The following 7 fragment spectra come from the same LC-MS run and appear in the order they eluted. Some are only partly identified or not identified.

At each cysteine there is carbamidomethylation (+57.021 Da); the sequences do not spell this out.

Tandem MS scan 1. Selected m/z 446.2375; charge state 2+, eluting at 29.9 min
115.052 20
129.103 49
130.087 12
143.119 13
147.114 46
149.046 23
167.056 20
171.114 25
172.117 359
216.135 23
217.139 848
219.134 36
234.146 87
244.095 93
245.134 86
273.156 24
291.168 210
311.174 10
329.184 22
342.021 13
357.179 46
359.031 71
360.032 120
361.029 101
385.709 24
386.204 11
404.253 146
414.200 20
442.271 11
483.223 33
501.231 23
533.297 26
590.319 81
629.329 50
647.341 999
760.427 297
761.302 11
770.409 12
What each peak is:
ion	m/z
y1 +K	147.114
y2 +S	234.146
y3 +G	291.168
y4 +L	404.253
y5 +E	533.297
y6 +G	590.319
y7 +G	647.341
y8 +L	760.427
b2 +ML	245.134
y1-H2O	129.103
y1-NH3	130.087
y2-H2O	216.135
y3-H2O	273.156
y7-H2O	629.329
a2	217.139
internal GG	115.052
internal LG-CO	143.119
internal LG	171.114
internal GGE	244.095
internal LGGE	357.179
Candidates, best first:
- MLGGELGSK [secure]
Calculated monoisotopic mass: 890.4532 Da; Matched intensity: 78%; Bond coverage: 8 of 8; Residues whose order the peaks leave open: none

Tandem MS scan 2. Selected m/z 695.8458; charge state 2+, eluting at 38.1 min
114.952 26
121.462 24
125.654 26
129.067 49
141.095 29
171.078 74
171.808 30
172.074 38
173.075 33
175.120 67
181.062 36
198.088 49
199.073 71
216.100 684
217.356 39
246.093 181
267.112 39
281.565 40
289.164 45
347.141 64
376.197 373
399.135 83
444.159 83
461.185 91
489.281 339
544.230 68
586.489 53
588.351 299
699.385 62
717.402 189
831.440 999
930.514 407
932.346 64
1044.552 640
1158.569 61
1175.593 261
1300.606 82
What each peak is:
ion	m/z
y1 +R	175.120
y2 +N	289.164
y3 +S	376.197
y4 +I	489.281
y5 +V	588.351
y6 +E	717.402
y7 +N	831.440
y8 +V	930.514
y9 +N	1044.552
y10 +M	1175.593
b2 +TN	216.100
b3 +M	347.141
b4 +N	461.185
y6-H2O	699.385
y10-NH3	1158.569
b2-H2O	198.088
b2-NH3	199.073
b4-NH3	444.159
internal NM	246.093
Candidates, best first:
- TNMNVNEVISNR [secure]
Calculated monoisotopic mass: 1389.6671 Da; Matched intensity: 86%; Bond coverage: 10 of 11; Residues whose order the peaks leave open: T1-N2

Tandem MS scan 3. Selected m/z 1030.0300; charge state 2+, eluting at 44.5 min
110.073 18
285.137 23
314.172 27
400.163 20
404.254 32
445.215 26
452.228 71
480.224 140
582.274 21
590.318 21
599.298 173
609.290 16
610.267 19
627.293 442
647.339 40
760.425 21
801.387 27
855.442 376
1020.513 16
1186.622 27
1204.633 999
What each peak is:
ion	m/z
y4	404.254
y6 +GE	590.318
y7 +G	647.339
y8 +L	760.425
y10 +EM	1020.513
y12 +AI	1204.633
b7	855.442
y12-H2O	1186.622
internal AIE	314.172
internal AIEM	445.215
Candidates, best first:
- [Acetyl]-NEVISNRAIEMLGGELGSK [probable]
Calculated monoisotopic mass: 2058.0416 Da; Matched intensity: 62%; Bond coverage: 6 of 18; Residues whose order the peaks leave open: N1-R7, A8-I9, E10-M11, G14-E15, L16-K19

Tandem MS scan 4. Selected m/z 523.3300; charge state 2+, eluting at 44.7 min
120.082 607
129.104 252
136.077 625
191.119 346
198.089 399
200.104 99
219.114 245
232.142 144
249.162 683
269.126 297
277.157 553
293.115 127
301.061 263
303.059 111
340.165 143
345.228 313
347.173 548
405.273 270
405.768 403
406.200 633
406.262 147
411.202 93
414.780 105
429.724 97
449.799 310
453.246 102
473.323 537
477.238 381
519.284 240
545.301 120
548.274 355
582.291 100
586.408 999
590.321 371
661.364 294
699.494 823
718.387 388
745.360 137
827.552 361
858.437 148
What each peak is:
ion	m/z
y2 +GR	232.142
y3 +I	345.228
y4 +K	473.323
y5 +I	586.408
y6 +I	699.494
y7 +Q	827.552
y8²⁺ +A	449.799
b2 +FA	219.114
b3 +Q	347.173
y7-NH3²⁺	405.768
a2	191.119
internal AQ	200.104
immonium F	120.082
Candidates, best first:
- FAQIIKIGR [probable]
Calculated monoisotopic mass: 1044.6444 Da; Matched intensity: 44%; Bond coverage: 7 of 8; Residues whose order the peaks leave open: G8-R9

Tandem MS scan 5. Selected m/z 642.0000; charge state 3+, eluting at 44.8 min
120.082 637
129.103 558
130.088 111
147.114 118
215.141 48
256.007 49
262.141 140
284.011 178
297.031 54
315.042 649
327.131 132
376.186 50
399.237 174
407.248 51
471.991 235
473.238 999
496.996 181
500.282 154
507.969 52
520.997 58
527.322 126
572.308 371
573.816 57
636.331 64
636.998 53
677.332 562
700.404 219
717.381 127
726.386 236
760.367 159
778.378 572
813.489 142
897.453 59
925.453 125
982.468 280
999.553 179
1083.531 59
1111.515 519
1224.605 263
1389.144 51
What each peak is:
ion	m/z
y1 +K	147.114
y2 +D	262.141
y3 +N	376.186
y4 +P	473.238
y5 +V	572.308
y6 +K	700.404
y7 +L	813.489
y7²⁺	407.248
y9 +GE	999.553
y9²⁺	500.282
y10²⁺ +F	573.816
b3 +RIE	399.237
b5 +YD	677.332
b6 +T	778.378
b7 +F	925.453
b8 +G	982.468
b9 +E	1111.515
b10 +L	1224.605
b12²⁺ +KV	726.386
y1-H2O	129.103
y1-NH3	130.088
b6-H2O	760.367
b12-H2O²⁺	717.381
a7	897.453
parent-NH3³⁺	636.331
internal PND	327.131
immonium F	120.082
Candidates, best first:
- RIEYDTFGELKVPNDK [probable]
Calculated monoisotopic mass: 1922.9738 Da; Matched intensity: 80%; Bond coverage: 12 of 15; Residues whose order the peaks leave open: R1-E3, Y4-D5

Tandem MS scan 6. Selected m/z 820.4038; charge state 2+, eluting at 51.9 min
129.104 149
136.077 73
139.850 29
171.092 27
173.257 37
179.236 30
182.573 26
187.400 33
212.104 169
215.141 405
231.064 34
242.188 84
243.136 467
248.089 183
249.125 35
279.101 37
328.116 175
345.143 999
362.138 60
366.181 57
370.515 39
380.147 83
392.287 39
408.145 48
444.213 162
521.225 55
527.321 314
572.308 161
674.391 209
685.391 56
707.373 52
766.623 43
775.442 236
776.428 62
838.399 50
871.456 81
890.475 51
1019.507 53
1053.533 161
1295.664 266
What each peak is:
ion	m/z
y2 +ND	248.089
y3 +P	345.143
y4 +V	444.213
y5 +K	572.308
y6 +L	685.391
y8 +GE	871.456
b2 +IE	243.136
b4 +YD	521.225
b11	1295.664
y2-NH3	231.064
y3-NH3	328.116
a2	215.141
internal PN	212.104
internal LK	242.188
internal TF	249.125
internal YD	279.101
internal YDT-H2O	362.138
internal YDT	380.147
internal EYD	408.145
immonium Y	136.077
Candidates, best first:
- IEYDTFGELKVPND [secure]
Calculated monoisotopic mass: 1638.7777 Da; Matched intensity: 68%; Bond coverage: 8 of 13; Residues whose order the peaks leave open: I1-E2, Y3-D4, T5-F6, G7-E8, N13-D14

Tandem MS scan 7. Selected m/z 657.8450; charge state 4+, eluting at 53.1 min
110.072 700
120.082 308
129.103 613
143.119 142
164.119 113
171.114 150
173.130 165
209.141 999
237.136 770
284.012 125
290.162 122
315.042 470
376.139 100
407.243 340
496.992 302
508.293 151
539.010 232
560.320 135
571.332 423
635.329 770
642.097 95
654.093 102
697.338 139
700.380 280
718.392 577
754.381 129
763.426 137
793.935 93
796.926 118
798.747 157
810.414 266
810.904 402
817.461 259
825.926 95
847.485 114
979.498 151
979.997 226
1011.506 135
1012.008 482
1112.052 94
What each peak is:
ion	m/z
y5	635.329
y6 +K	763.426
y18²⁺	1011.506
b2 +HV	237.136
b4 +AV	407.243
b5 +T	508.293
b11	979.498
y1-H2O	129.103
y5-CH4SO	571.332
b3-H2O	290.162
a2	209.141
internal VA-CO	143.119
internal VA	171.114
internal PM[Oxidation]M	376.139
immonium H	110.072
immonium F	120.082
Candidates, best first:
- HVAVTVGGSNGHFELNVFKPM[Oxidation]MIK [favoured]
- HVAVTVGGSNGHFELNVFKPMM[Oxidation]IK [outside chance]

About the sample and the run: Source species: Homo sapiens. The spectra were recorded with HCD fragmentation.